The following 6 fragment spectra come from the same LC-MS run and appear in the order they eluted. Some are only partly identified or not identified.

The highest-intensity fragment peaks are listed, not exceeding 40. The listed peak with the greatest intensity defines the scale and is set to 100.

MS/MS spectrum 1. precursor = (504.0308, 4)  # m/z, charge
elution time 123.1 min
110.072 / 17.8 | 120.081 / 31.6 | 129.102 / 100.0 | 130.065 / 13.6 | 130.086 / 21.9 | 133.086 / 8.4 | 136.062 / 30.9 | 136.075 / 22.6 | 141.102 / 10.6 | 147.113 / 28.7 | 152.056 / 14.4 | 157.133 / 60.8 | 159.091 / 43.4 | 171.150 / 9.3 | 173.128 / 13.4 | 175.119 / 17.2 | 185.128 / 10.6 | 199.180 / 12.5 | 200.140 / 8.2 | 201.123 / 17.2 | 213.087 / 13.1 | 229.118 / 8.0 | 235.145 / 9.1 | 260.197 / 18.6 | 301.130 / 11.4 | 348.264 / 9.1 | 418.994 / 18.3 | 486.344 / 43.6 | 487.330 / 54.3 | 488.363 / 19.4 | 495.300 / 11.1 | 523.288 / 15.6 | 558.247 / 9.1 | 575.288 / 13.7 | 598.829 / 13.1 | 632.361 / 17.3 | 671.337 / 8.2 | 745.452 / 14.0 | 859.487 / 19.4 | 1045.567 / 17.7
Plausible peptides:
* ALKAQN[Deamidated]DLIWNIKDELK | 0.55
* ALKAQ[Deamidated]NDLIWNIKDELK | 0.30
These differ only in where the modification sits.
Species: Homo sapiens
Ion assignments under the best match: 129.102 = y1-H2O+ | 130.086 = y1-NH3+ | 147.113 = y1+ | 157.133 = a2+ | 159.091 = imm. W | 185.128 = b2+ | 260.197 = y2+ | 523.288 = y8++ | 632.361 = y5+ | 859.487 = y7+ | 1045.567 = y8+

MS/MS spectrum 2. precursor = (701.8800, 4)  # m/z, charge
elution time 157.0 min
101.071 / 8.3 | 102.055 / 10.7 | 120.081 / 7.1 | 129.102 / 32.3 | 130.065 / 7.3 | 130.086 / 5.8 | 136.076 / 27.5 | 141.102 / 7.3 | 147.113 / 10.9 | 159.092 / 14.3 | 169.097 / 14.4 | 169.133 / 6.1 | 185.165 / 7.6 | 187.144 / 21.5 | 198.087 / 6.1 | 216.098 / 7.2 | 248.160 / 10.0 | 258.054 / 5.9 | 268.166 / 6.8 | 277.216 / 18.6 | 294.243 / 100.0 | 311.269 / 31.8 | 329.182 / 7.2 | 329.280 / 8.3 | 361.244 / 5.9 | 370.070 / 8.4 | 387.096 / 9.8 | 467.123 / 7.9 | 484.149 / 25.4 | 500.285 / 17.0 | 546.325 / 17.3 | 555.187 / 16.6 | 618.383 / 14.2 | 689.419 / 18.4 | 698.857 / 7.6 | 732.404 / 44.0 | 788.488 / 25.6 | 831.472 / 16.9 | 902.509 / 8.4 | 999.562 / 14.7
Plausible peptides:
* WAKPKELEDLEGYQNTIVAGSLITK with an M+1 precursor | 0.90
Modified residues: none
Formula: C127H203N31O40
Cleavages seen: 7 of 24
Species: Homo sapiens
Ion assignments: 101.071 = imm. Q | 102.055 = imm. E | 129.102 = y1-H2O+ | 130.086 = y1-NH3+ | 136.076 = imm. Y | 147.113 = y1+ | 159.092 = imm. W | 198.087 = internal-AGS-H2O | 216.098 = internal-AGS | 248.160 = y2+ | 329.182 = internal-NTI | 361.244 = y3+ | 618.383 = y6+ | 689.419 = y7+ | 698.857 = b12++ | 788.488 = y8+

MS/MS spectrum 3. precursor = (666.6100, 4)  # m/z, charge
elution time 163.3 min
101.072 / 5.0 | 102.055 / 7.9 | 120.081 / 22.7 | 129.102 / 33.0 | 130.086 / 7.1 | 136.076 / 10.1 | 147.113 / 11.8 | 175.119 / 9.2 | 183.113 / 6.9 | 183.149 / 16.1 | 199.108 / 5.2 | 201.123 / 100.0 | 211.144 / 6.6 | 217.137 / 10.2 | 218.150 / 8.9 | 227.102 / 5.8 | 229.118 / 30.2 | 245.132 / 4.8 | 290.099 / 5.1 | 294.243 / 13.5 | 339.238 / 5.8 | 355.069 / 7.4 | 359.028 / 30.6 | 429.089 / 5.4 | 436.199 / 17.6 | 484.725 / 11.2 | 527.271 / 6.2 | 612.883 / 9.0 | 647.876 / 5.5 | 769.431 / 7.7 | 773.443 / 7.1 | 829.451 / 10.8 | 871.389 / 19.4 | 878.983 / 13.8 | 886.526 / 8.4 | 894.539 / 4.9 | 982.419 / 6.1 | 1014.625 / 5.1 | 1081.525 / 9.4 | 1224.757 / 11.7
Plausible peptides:
* DLEPESDRSAQ[Deamidated]PLPLKIEELALAK | 0.75
* DLEPESDRSAQPLPLKIEELALAK with an M+1 precursor | 0.15
The extra dalton could be deamidation or an isotope peak.
Species: Homo sapiens
Ion assignments under the best match: 102.055 = imm. E | 129.102 = y1-H2O+ | 130.086 = y1-NH3+ | 147.113 = y1+ | 201.123 = a2+ | 218.150 = y2+ | 229.118 = b2+ | 339.238 = internal-PLK | 612.883 = y11++ | 769.431 = y21+++ | 773.443 = y7+ | 886.526 = y8+ | 1014.625 = y9+ | 1224.757 = y11+

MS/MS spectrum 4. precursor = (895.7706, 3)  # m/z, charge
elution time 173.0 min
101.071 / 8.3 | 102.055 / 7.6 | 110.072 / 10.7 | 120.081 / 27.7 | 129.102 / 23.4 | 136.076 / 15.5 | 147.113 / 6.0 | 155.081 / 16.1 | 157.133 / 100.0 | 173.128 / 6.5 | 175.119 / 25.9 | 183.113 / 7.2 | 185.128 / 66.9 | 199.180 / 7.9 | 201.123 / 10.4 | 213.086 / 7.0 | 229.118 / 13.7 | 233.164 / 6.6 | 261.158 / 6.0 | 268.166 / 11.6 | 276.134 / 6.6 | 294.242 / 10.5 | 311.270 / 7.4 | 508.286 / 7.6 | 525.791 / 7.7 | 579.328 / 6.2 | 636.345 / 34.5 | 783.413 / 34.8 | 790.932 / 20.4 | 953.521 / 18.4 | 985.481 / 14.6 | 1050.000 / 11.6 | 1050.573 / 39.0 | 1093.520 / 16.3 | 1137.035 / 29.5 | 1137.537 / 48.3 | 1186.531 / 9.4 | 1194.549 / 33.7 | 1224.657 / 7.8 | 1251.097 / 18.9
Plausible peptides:
* ALLDSSENC[Carbamidomethyl]DRLSSSPGLFGAFSVR | 0.99
Modified residues: carbamidomethylation on C9
Formula: C114H181N33O40S
Cleavages seen: 14 of 24
Species: Homo sapiens
Ion assignments: 102.055 = imm. E | 120.081 = imm. F | 155.081 = internal-PG | 157.133 = a2+ | 173.128 = internal-LS-CO | 175.119 = y1+ | 183.113 = internal-LS-H2O | 185.128 = b2+ | 201.123 = internal-LS | 229.118 = internal-LD | 233.164 = internal-LF-CO | 261.158 = internal-LF | 268.166 = internal-PGL | 276.134 = internal-FGA | 508.286 = y4+ | 525.791 = y10++ | 579.328 = y5+ | 636.345 = y6+ | 783.413 = y7+ | 790.932 = y15++ | 953.521 = y9+ | 985.481 = y18++ | 1050.000 = y19++ | 1050.573 = y10+ | 1093.520 = y20++ | 1137.035 = y21++ | 1137.537 = y21++ isotope | 1194.549 = y22++ | 1251.097 = y23++

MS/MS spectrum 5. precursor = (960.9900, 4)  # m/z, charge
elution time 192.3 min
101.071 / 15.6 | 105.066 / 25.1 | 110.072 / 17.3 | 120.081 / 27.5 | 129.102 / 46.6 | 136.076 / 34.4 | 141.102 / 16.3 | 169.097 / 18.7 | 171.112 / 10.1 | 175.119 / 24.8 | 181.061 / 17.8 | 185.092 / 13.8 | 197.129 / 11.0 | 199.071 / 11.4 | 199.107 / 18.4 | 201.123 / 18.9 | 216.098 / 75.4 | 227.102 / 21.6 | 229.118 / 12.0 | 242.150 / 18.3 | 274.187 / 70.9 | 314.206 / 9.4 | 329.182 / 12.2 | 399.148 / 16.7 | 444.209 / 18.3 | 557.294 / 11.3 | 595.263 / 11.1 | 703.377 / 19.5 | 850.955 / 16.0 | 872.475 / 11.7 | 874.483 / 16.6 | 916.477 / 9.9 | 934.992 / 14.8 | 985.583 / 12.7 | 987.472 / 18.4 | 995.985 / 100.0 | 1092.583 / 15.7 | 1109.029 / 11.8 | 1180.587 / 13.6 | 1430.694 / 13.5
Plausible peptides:
* SQLDILSLLKQESPAPEPPTQHSYTYNVSNLDVR with an M+1 precursor | 0.65
* SQLDILSLLKQ[Deamidated]ESPAPEPPTQHSYTYNVSNLDVR | 0.25
The extra dalton could be deamidation or an isotope peak.
Species: Homo sapiens
Ion assignments under the best match: 101.071 = imm. Q | 110.072 = imm. H | 136.076 = imm. Y | 141.102 = internal-PA-CO | 169.097 = internal-PA | 171.112 = internal-PT-CO | 175.119 = y1+ | 185.092 = internal-SP | 199.071 = b2-NH3+ | 199.107 = internal-PT | 201.123 = internal-LS | 216.098 = b2+ | 227.102 = internal-PE | 229.118 = internal-LD | 242.150 = internal-QL | 274.187 = y2+ | 314.206 = internal-ILS | 329.182 = b3+ | 444.209 = b4+ | 557.294 = b5+ | 703.377 = y6+ | 916.477 = y8+ | 987.472 = y17-NH3++ | 995.985 = y17++ | 1109.029 = y19++ | 1180.587 = y10+ | 1430.694 = y12+

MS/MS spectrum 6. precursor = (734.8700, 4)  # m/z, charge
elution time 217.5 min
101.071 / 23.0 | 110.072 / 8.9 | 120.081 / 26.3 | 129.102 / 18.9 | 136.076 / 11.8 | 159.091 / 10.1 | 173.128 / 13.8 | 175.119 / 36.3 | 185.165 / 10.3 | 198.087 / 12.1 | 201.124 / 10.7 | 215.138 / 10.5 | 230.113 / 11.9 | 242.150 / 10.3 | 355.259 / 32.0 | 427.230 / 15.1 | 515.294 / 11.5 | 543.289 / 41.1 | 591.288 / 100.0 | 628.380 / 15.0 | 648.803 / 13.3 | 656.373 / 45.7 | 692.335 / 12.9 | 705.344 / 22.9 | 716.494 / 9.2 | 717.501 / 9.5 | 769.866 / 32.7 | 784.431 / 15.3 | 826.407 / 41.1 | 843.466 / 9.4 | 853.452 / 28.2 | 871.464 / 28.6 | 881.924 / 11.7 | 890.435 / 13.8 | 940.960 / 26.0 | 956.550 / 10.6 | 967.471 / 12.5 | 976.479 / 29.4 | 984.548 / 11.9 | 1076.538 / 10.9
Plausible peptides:
* ARDSLIQSLATQLELDGFERGPFSER with an M+1 precursor | 0.90
Modified residues: none
Formula: C127H203N37O43
Cleavages seen: 14 of 25
Species: Homo sapiens
Ion assignments: 101.071 = imm. Q | 120.081 = imm. F | 173.128 = internal-SL-CO | 175.119 = y1+ | 201.124 = internal-SL | 230.113 = internal-TQ | 242.150 = internal-IQ | 427.230 = b8-H2O++ | 515.294 = a5+ | 543.289 = b5+ | 591.288 = y10++ | 628.380 = a6+ | 648.803 = y11++ | 656.373 = b6+ | 692.335 = y6+ | 705.344 = y12++ | 769.866 = y13++ | 784.431 = b7+ | 826.407 = y14++ | 843.466 = a8+ | 853.452 = b8-H2O+ | 871.464 = b8+ | 881.924 = y15-NH3++ | 890.435 = y15++ | 940.960 = y16++ | 956.550 = a9+ | 967.471 = y17-H2O++ | 976.479 = y17++ | 984.548 = b9+ | 1076.538 = y19++

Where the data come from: Sample organism: Homo sapiens. Sample details: material: peripheral blood mononuclear cells; treatment: inflammatory stimulation; extract: nuclear proteins; method: Q Exactive LC-MS/MS. The peptides come from proteins digested with trypsin. Precursors were fragmented using HCD.